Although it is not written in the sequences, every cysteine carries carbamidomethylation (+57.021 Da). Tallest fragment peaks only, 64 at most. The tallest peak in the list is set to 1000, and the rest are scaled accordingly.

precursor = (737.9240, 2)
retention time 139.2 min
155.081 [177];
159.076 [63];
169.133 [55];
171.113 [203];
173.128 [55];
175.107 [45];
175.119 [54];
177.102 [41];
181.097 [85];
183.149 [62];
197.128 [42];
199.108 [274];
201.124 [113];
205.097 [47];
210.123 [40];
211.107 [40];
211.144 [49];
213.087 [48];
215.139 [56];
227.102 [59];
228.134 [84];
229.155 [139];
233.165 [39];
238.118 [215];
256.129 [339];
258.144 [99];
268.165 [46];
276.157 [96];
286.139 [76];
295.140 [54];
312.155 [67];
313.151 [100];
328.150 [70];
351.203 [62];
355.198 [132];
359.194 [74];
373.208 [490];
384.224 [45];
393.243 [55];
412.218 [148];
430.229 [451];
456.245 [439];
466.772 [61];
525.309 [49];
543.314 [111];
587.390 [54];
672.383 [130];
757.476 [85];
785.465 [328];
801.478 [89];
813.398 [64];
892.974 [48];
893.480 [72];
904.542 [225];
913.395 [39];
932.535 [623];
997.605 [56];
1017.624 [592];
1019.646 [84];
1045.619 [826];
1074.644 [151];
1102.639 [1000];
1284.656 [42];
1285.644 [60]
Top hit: RPIASFLFLGPTGV 99%
Modifications: none; Theoretical neutral mass: 1473.8344 Da; Explained intensity: 75%; Cleavages seen: 8 of 13; Neutral mass: 1473.833 Da; Peptide ends: one end was not made by the enzyme; Order taken from the database: R1-S5, G13-V14
Peak annotations:
155.081 [177] GP internal;
159.076 [63] AS internal;
169.133 [55] unassigned;
171.113 [203] LG internal;
173.128 [55] unassigned;
175.107 [45] y2;
175.119 [54] unassigned;
177.102 [41] unassigned;
181.097 [85] PT-H2O internal;
183.149 [62] PI-CO internal;
197.128 [42] unassigned;
199.108 [274] PT internal;
201.124 [113] unassigned;
205.097 [47] unassigned;
210.123 [40] unassigned;
211.107 [40] unassigned;
211.144 [49] PI internal;
213.087 [48] unassigned;
215.139 [56] unassigned;
227.102 [59] unassigned;
228.134 [84] unassigned;
229.155 [139] unassigned;
233.165 [39] unassigned;
238.118 [215] GPT-H2O internal;
256.129 [339] GPT internal;
258.144 [99] y3-H2O;
268.165 [46] LGP internal;
276.157 [96] y3;
286.139 [76] unassigned;
295.140 [54] unassigned;
312.155 [67] unassigned;
313.151 [100] GPTG internal;
328.150 [70] unassigned;
351.203 [62] unassigned;
355.198 [132] y4-H2O;
359.194 [74] unassigned;
373.208 [490] y4;
384.224 [45] unassigned;
393.243 [55] unassigned;
412.218 [148] y5-H2O;
430.229 [451] y5;
456.245 [439] unassigned;
466.772 [61] b8²⁺;
525.309 [49] b5;
543.314 [111] y6;
587.390 [54] unassigned;
672.383 [130] b6;
757.476 [85] a7;
785.465 [328] b7;
801.478 [89] unassigned;
813.398 [64] unassigned;
892.974 [48] unassigned;
893.480 [72] unassigned;
904.542 [225] a8;
913.395 [39] unassigned;
932.535 [623] b8;
997.605 [56] unassigned;
1017.624 [592] a9;
1019.646 [84] unassigned;
1045.619 [826] b9;
1074.644 [151] a10;
1102.639 [1000] b10;
1284.656 [42] unassigned;
1285.644 [60] unassigned

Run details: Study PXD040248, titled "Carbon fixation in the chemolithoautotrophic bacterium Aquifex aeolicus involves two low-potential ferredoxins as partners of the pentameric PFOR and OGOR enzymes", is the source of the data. Sampled organism(s): Aquifex aeolicus. Recorded for this sample: strain: VF5; material: cells; medium: SME mineral medium with thiosulfate under H2/CO2; time: late exponential phase; extract: total protein extract (5% SDS), S-Trap digestion. Digest: trypsin. Note that the data were acquired on Q Exactive with HCD fragmentation.